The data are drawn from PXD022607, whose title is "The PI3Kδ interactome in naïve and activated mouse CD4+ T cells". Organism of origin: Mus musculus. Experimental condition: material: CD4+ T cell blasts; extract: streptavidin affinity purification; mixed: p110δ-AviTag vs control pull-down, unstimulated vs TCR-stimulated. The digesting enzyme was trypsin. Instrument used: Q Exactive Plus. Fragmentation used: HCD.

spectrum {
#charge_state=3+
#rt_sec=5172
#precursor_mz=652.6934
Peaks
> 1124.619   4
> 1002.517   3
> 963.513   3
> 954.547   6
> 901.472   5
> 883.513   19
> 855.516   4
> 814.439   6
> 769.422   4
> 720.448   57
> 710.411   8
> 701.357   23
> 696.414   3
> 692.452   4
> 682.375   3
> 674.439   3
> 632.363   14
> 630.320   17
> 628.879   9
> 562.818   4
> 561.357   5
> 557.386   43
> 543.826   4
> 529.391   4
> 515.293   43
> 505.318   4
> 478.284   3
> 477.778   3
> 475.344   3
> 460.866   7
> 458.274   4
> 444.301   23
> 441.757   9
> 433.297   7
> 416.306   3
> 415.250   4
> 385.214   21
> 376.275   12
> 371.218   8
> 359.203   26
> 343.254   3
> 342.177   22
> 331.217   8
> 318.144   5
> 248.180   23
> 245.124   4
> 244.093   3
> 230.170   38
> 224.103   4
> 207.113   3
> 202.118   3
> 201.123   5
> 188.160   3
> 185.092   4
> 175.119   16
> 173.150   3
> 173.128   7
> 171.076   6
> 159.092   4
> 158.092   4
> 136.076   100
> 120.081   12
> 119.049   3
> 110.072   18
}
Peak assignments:
- y1, 175.119
- y3, 359.203
- y4, 458.274
- y5, 515.293
- y6, 630.320
- y7, 701.357
- y8, 814.439
- y9, 901.472
- y10, 1002.517
- b1, 331.217
- b2, 444.301
- b3, 557.386
- b4, 720.448
- b5, 883.513
- b6, 954.547
- y1-NH3, 158.092
- y2-NH3, 245.124
- y3-NH3, 342.177
- b8-H2O, 1124.619
- a2, 416.306
- a3, 529.391
- a4, 692.452
- a5, 855.516
- int. SL-CO, 173.128
- int. PS, 185.092
- int. SL, 201.123
- int. ADG, 244.093
- immonium Y, 136.076
- whole tag, 230.170
Best candidate: [TMT6plex]-TLIYYATSLADGVPSR - almost certain, 99%
Monoisotopic mass: 1955.0567 Da; Explained intensity: 69%; Neutral mass: 1955.058 Da; Order taken from the database: P14-S15